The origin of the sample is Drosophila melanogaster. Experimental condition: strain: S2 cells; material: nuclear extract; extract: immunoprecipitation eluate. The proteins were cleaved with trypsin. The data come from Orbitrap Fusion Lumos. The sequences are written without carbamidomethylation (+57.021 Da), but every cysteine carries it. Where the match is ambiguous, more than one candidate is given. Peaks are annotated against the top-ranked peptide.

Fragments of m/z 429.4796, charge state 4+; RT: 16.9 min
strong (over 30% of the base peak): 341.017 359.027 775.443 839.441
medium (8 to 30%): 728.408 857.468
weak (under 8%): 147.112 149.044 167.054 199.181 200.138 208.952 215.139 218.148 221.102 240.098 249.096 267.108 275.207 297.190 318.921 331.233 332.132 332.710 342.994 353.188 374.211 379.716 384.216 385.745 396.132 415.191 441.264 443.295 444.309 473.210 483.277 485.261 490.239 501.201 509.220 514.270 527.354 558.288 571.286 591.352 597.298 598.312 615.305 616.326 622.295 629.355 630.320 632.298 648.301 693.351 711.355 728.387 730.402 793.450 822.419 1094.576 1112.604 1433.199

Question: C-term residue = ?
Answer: Residue: lysine (K).

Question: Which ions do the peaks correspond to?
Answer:
147.112,y1 +K
275.207,y2 +K
443.295,y4 +PA
629.355,y6 +GE
730.402,y7 +T
415.191,b3 +ERE
615.305,b5 +VT
728.387,b6 +I
597.298,b5-H2O
711.355,b6-NH3
297.190,int(PAK)

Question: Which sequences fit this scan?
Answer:
1. EREVTIEQTGEPAKK: 0.99

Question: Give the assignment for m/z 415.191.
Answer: m/z 415.191 is b3: the first 3 residues (ERE), charge 1+.

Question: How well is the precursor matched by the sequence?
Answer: Calculated m/z 429.4797 implies an error of -0.3 ppm.

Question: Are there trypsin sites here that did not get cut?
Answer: Count: 2. Location: after R2 and K14.

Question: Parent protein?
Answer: Heat shock protein 22 (Hsp22, P02515), residues 148 to 162.